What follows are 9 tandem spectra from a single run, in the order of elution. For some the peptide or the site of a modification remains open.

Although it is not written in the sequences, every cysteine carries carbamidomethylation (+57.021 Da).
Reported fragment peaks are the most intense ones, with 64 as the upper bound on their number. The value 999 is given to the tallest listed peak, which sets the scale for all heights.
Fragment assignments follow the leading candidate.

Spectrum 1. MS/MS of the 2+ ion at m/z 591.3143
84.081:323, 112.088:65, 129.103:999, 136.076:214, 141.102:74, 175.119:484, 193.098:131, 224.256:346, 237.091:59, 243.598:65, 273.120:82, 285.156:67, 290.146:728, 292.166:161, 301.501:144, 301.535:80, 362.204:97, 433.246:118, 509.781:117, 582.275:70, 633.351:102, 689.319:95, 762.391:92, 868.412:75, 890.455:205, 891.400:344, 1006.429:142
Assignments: y4 at 362.204 | y5 at 433.246 | y7 at 633.351 | y8 at 762.391 | y9 at 890.455 | y10^2 at 509.781 | b2 at 292.166 | y1-H2O at 129.103 | Imm-K-NH3 at 84.081 | Imm-Y at 136.076
Suggested sequence: YKQETVAGASK
Match confidence: 98%
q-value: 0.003 | Protein's organism: Streptomyces peucetius | Order taken from the database: T5-V6, G8-K11

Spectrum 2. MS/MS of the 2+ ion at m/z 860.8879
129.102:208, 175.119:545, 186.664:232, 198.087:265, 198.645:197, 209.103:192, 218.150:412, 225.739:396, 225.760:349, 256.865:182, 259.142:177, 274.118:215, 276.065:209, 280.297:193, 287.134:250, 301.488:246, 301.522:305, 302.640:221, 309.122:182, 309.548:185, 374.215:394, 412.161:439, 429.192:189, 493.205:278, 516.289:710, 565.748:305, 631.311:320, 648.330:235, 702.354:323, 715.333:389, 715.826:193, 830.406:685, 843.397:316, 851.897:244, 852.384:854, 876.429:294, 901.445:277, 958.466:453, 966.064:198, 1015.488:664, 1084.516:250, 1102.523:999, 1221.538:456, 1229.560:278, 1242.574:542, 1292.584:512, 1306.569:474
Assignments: no assignments
Suggested sequence: unidentified

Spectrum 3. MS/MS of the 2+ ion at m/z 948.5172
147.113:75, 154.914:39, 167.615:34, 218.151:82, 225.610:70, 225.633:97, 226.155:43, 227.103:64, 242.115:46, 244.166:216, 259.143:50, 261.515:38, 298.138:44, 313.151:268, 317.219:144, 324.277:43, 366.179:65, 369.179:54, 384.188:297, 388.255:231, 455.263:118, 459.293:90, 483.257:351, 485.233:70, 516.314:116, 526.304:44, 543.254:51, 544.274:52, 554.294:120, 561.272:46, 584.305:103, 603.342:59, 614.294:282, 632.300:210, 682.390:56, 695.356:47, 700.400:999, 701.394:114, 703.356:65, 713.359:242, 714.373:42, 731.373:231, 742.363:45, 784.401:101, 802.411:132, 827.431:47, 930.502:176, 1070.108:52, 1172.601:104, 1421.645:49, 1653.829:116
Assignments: no assignments
Suggested sequence: unknown

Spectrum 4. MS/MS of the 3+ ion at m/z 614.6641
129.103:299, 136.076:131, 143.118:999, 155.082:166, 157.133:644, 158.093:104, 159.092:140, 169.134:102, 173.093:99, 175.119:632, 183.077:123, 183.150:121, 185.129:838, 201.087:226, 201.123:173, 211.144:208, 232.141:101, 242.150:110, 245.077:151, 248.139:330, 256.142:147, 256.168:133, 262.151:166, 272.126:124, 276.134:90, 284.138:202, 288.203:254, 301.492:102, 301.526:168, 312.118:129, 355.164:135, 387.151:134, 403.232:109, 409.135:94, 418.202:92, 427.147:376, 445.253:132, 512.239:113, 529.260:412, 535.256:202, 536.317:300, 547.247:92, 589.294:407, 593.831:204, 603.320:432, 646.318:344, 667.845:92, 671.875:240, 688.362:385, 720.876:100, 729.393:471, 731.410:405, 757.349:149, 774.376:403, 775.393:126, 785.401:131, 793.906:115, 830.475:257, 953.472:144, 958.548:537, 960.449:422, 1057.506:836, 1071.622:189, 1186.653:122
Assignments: no assignments
Suggested sequence: unidentified

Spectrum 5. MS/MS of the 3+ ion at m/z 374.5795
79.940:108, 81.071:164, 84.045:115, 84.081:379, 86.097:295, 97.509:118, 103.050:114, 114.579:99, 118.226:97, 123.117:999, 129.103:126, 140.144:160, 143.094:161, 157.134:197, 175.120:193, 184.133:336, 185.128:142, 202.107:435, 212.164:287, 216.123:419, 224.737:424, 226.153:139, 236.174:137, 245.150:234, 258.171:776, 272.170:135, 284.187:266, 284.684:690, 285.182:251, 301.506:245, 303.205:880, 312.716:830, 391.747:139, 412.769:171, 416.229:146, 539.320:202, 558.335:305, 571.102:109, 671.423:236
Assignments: no assignments
Suggested sequence: no reliable match

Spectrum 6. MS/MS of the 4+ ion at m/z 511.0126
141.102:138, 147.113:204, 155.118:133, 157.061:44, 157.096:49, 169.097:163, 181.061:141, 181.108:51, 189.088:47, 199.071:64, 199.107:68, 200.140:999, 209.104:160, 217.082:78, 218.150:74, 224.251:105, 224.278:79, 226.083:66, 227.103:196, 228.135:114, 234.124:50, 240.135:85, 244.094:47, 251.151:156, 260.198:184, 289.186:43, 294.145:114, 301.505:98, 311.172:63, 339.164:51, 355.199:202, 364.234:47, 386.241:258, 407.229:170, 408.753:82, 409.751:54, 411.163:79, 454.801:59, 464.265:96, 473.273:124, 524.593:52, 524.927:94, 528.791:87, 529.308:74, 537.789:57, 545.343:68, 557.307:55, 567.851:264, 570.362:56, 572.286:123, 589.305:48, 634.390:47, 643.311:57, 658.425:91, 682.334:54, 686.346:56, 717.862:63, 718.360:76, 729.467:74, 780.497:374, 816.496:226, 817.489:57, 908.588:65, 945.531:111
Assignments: y1 at 147.113 | y2 at 260.198 | y4 at 545.343 | y5 at 658.425 | y6 at 729.467 | y7 at 816.496 | y7^2 at 408.753 | y8 at 945.531 | y8^2 at 473.273 | y9^2 at 537.789 | y12^2 at 682.334 | y13^2 at 717.862 | y14^3 at 524.593 | b2 at 244.094 | y8-H2O^2 at 464.265 | y9-H2O^2 at 528.791 | b2-H2O at 226.083 | b3-H2O at 339.164 | b5-H2O at 589.305 | internal LIH at 364.234 | internal HASD at 411.163 | y14^3 iso1 at 524.927 | y13^2 iso1 at 718.360
Suggested sequence: ENLIHASDSEESAIRELK
Match confidence: 99%
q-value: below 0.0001 | Protein's organism: Streptomyces peucetius | Order taken from the database: E1-N2, S7-S9, R15-E16

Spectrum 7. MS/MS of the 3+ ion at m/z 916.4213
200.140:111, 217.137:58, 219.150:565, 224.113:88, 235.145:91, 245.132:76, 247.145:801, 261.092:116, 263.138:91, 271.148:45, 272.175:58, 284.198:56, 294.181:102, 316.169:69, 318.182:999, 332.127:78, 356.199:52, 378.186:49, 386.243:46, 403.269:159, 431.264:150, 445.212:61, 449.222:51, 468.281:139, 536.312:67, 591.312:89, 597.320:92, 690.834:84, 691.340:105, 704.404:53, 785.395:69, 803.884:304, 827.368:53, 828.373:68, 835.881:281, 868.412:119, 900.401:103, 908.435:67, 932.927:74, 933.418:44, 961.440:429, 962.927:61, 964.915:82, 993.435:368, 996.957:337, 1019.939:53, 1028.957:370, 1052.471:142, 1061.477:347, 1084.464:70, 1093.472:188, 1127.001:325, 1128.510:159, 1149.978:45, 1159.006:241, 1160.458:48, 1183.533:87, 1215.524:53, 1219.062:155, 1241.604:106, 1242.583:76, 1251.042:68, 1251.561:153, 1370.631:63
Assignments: y3 at 468.281 | y4 at 597.320 | y15^2 at 835.881 | y16^2 at 900.401 | y17^2 at 964.915 | y18^2 at 993.435 | y19^2 at 1028.957 | y20^2 at 1093.472 | y21^2 at 1159.006 | y22^2 at 1215.524 | y23^2 at 1251.042 | b2 at 247.145 | b3 at 318.182 | b4 at 431.264 | b6 at 691.340 | y15-CH4SO^2 at 803.884 | y15-NH3^2 at 827.368 | y17-CH4SO^2 at 932.927 | y18-CH4SO^2 at 961.440 | y19-CH4SO^2 at 996.957 | y19-H2O^2 at 1019.939 | y20-CH4SO^2 at 1061.477 | y20-H2O^2 at 1084.464 | y21-CH4SO^2 at 1127.001 | y21-H2O^2 at 1149.978 | y22-CH4SO^2 at 1183.533 | a2 at 219.150 | a4 at 403.269 | internal LM-CO at 217.137 | internal LM at 245.132 | internal ME at 261.092 | internal VAL at 284.198 | internal ALM at 316.169 | internal MEA at 332.127 | internal ALME at 445.212
Suggested sequence: FVALMEAGEEPESEAAM(ox)AAAEEHRR
Match confidence: 90%
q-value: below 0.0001 | Order taken from the database: F1-V2, P11-E21, H23-R25

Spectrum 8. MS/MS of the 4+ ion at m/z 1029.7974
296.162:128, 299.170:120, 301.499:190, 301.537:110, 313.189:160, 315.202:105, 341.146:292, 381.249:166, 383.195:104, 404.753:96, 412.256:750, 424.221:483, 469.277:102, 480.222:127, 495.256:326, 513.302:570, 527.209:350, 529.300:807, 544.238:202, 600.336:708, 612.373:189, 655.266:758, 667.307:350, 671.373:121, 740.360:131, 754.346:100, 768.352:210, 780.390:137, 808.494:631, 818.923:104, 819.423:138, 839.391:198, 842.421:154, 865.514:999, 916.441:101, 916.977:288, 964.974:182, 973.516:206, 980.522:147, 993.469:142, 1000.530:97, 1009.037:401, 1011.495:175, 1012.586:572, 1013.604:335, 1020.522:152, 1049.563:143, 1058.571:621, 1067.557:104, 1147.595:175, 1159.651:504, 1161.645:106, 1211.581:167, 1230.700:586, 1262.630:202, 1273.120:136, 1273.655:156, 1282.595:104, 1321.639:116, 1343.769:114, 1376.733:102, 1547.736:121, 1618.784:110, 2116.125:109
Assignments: no assignments
Suggested sequence: unidentified
Seems to contain ions of: QALQAGDIDGYDLVAPADVK (2+), giving b3 at 313.189 | y5 at 529.300 | y6 at 600.336 | y11 at 1147.595 | y12 at 1262.630

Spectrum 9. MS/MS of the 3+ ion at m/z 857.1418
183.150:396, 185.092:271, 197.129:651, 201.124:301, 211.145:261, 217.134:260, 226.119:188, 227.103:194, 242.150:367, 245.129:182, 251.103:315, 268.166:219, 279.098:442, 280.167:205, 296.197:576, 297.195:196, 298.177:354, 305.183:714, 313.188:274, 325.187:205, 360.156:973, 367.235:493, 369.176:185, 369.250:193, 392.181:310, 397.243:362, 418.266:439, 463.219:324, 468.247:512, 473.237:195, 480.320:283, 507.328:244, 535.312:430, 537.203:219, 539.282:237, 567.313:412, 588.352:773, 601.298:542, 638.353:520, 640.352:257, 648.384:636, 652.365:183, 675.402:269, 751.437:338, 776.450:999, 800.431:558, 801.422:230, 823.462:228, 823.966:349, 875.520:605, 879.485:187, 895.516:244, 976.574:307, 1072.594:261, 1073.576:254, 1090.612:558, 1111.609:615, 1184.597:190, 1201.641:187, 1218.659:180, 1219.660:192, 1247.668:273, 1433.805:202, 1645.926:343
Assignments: y3 at 305.183 | y4 at 418.266 | y7 at 675.402 | y8 at 776.450 | y9 at 875.520 | y10 at 976.574 | y11 at 1090.612 | y12 at 1218.659 | b4 at 369.176 | b5 at 468.247 | b6 at 567.313 | b7 at 638.353 | b8 at 751.437 | b10 at 879.485 | y2-NH3 at 201.124 | y11-H2O at 1072.594 | y11-NH3 at 1073.576 | y12-NH3 at 1201.641 | internal GAP at 226.119 | internal AIG at 242.150 | internal PVV at 296.197 | internal AIGA at 313.188 | internal PFD at 360.156 | internal PVVA at 367.235 | internal PFDL at 473.237 | internal PVVAI at 480.320 | internal PFDLQ at 601.298 | y12 iso1 at 1219.660
Suggested sequence: VGDPVVAIGAPFDLQNTVTSGIISAK
Match confidence: 90%
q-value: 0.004 | Protein's organism: Streptomyces peucetius | Order taken from the database: V1-P4, G9-A10, P11-L14, S20-I22, S24-K26

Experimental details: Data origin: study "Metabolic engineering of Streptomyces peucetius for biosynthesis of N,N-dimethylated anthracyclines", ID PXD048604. The specimen is from Streptomyces peucetius subsp. caesius. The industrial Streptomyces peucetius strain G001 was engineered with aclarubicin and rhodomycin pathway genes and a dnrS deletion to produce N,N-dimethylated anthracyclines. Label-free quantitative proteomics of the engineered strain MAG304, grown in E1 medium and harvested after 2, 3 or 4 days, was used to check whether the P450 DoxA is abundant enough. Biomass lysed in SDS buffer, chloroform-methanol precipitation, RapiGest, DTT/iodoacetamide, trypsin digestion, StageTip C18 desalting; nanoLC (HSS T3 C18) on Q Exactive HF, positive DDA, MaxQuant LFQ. Protein digestion was performed with trypsin. Peptides were fragmented with HCD and the spectra were recorded on Q Exactive HF.